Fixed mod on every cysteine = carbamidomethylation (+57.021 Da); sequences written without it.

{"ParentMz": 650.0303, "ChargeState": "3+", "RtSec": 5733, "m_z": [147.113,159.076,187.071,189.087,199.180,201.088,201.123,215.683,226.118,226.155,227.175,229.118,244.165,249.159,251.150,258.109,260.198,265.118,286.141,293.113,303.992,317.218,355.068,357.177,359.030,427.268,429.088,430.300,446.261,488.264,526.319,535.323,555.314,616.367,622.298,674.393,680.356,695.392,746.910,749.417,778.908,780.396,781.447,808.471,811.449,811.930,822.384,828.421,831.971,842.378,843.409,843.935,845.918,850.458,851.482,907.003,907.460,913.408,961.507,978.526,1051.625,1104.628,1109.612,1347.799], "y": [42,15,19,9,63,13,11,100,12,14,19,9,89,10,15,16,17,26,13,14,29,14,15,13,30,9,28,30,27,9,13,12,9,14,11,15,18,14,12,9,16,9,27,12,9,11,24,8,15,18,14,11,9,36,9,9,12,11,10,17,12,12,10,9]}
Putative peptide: DAVTPELLHVESQVGLLK
Match confidence: fairly confident, 90%
Formula: C87H146N22O28; Theoretical neutral mass: 1947.0677 Da; Matched intensity: 17%; Cleavages seen: 7 of 17; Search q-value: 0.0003; Protein match: Methionine synthase reductase (MTRR, Q4JIJ2); Protein's organism: Bos taurus; Precursor neutral mass: 1947.069 Da; Stretches of unproven order: D1-A2, P5-L8, H9-V14, G15-L16
Matched peaks:
| m/z | ion |
|---|---|
| 147.11 | y1 |
| 159.08 | a2 |
| 187.07 | b2 |
| 260.20 | y2 |
| 286.14 | b3 |
| 430.30 | y4 |
| 555.31 | y10^2 |
| 781.45 | y14^2 |
| 831.97 | y15^2 |
| 1109.61 | y10 |

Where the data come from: Taxon: Bos taurus. Cleaved with trypsin. Tandem mass spectra were obtained on Q Exactive HF by means of HCD fragmentation.